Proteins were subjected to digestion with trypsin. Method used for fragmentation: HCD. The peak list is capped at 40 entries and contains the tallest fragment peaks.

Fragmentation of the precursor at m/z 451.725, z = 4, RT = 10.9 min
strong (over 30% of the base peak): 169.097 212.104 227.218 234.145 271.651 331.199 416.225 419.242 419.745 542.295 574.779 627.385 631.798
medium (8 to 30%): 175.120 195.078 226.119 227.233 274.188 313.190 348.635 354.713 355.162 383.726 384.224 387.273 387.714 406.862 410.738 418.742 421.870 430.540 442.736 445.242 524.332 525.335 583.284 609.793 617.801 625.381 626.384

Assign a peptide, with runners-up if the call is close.
PAGETSHRPTNNPNPSK (confident, 99%)

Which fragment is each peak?
234.145: y2
331.199: y3
445.242: y4
542.295: y5
271.651: y5(2+)
169.097: b2
226.119: b3
355.162: b4
574.779: b11(2+)
631.798: b12(2+)
313.190: y3-H2O